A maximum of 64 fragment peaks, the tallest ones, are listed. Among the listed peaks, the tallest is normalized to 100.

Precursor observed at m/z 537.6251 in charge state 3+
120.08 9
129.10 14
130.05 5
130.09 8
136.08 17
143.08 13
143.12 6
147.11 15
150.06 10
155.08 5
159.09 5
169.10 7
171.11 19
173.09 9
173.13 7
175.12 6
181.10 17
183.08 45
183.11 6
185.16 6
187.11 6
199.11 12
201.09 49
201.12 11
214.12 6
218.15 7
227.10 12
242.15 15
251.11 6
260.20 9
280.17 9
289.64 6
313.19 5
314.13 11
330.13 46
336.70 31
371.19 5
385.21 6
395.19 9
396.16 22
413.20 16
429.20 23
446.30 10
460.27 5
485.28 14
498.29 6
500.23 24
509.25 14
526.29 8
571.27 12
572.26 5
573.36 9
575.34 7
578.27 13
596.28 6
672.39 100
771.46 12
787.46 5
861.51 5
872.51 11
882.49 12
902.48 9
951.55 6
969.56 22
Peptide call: (+42.01)-SAEVAAAPTVPESVLK
P(correct): 99%
Modified residues: acetylation on the N-terminus | Theoretical neutral mass: 1609.8563 Da | Bond coverage: 14 of 15 | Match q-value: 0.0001 | Protein's organism: Marchantia polymorpha | Order not fixed by the main ion series: S13-V14
Marked peaks: 129.10 y1-18; 130.05 b1; 130.09 y1-17; 143.08 int. AA; 143.12 int. VA-28; 147.11 y1; 169.10 int. AP; 171.11 int. VA; 173.09 a2; 173.13 int. TV-28; 181.10 int. PT-18; 183.08 b2-18; 183.11 int. TV-18; 187.11 int. SV; 199.11 int. PT; 201.09 b2; 201.12 int. TV; 214.12 int. AAA; 227.10 int. PE; 242.15 int. VAA; 260.20 y2; 313.19 int. VAAA; 314.13 int. PES; 330.13 b3; 336.70 y6^2+; 371.19 int. AEVA; 413.20 int. VPES; 429.20 b4; 446.30 y4; 485.28 y9^2+; 500.23 b5; 526.29 int. PESVL; 571.27 b6; 575.34 y5; 672.39 y6; 771.46 y7; 872.51 y8; 951.55 y9-18; 969.56 y9

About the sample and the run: Sampled organism(s): Marchantia polymorpha. Proteolysis was carried out with trypsin. The mass spectrometer used was Orbitrap Exploris 480, with HCD as the fragmentation method.